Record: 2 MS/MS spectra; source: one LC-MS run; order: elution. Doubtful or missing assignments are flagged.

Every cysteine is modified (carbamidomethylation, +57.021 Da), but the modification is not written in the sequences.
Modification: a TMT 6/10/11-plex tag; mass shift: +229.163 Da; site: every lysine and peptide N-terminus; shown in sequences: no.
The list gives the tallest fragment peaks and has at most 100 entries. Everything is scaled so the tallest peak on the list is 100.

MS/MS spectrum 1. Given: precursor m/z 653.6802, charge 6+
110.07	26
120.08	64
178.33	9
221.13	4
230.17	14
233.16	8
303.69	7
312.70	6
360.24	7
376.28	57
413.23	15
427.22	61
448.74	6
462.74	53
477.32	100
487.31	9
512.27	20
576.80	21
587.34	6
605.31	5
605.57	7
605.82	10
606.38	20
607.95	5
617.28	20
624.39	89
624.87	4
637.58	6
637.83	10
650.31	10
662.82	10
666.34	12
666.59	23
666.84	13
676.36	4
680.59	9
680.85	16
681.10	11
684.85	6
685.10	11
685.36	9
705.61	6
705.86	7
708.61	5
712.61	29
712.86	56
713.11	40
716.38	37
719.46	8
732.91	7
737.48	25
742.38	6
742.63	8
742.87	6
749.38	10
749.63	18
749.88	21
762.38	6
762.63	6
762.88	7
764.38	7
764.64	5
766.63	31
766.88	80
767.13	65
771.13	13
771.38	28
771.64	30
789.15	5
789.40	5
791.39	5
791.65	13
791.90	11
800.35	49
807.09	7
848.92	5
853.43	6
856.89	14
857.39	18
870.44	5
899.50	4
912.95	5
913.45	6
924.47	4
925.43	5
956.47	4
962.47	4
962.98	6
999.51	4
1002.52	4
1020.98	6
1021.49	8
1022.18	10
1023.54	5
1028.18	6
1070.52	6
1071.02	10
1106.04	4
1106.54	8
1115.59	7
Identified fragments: {"Imm-H": 110.07, "Imm-F": 120.08, "intact tag": 230.17, "y3-H2O++": 303.69, "y3++": 312.70, "y4-H2O++": 360.24, "y1": 376.28, "b5++": 427.22, "b6++": 462.74, "y2": 477.32, "b7++": 512.27, "b8++": 576.80, "b3": 587.34, "b9++": 605.31, "y3-H2O": 606.38, "b14+++": 617.28, "y3": 624.39, "b15+++": 650.31, "b10++": 662.82, "b4": 716.38, "y4-H2O": 719.46, "y4": 737.48, "b12++": 800.35, "b17+++": 807.09, "b5": 853.43, "b13++": 856.89, "b13++ isotope": 857.39, "b6": 924.47, "b7": 1023.54}
What it could be: {"QQTQ[Deamidated]HAVEGDCDIHVLKQDGQFSVLFTK": "80%", "Q[Deamidated]QTQHAVEGDCDIHVLKQDGQFSVLFTK": "10%", "QQ[Deamidated]TQHAVEGDCDIHVLKQDGQFSVLFTK": "5%"}

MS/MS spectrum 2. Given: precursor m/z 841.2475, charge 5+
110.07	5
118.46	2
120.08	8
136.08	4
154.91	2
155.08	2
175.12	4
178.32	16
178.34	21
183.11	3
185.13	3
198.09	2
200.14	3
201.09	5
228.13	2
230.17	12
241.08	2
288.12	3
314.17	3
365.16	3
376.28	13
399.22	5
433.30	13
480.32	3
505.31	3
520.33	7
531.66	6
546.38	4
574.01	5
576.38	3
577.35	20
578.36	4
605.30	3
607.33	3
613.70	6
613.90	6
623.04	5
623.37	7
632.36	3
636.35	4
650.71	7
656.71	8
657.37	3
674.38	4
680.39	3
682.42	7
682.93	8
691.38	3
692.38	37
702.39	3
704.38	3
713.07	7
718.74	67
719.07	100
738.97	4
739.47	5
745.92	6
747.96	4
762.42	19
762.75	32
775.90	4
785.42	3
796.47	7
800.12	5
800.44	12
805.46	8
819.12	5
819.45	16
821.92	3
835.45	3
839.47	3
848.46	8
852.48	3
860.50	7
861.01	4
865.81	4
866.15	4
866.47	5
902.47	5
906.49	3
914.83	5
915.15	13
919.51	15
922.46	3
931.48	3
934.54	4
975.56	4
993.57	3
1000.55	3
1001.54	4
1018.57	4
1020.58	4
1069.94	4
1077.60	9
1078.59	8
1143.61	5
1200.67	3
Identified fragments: {"Imm-H": 110.07, "Imm-F": 120.08, "internal LA": 185.13, "internal NL-CO": 200.14, "internal AE": 201.09, "internal NL": 228.13, "intact tag": 230.17, "internal TAD": 288.12, "internal AEL": 314.17, "y1": 376.28, "y2": 433.30, "b5++": 480.32, "y3": 520.33, "b12+++": 574.01, "y4": 577.35, "b8++": 613.90, "b13+++": 623.04, "b13+++ isotope": 623.37, "b14+++": 656.71, "b15+++": 680.39, "b9++": 682.42, "b9++ isotope": 682.93, "y5": 692.38, "b16+++": 718.74, "b16+++ isotope": 719.07, "b10++": 738.97, "b10++ isotope": 739.47, "b17+++": 762.42, "b17+++ isotope": 762.75, "b11++": 796.47, "b18+++": 800.12, "b18+++ isotope": 800.44, "y6": 805.46, "b19+++": 819.12, "b19+++ isotope": 819.45, "y14-H2O++": 821.92, "b12++": 860.50, "y7-NH3": 902.47, "b22+++": 914.83, "y7": 919.51, "b14-H2O++": 975.56, "y8-H2O": 1000.55, "y8-NH3": 1001.54, "y8": 1018.57, "b16++": 1077.60}
What it could be: {"TIGTKPVAHIDQFTADMLGSAELAEEVNLN[Deamidated]GSGK": "99%"}

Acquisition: Taxonomy: Homo sapiens. Sample conditions: material: cultured cells. Proteins were subjected to digestion with trypsin. For these measurements the instrument was Orbitrap Fusion Lumos and fragmentation was done by HCD.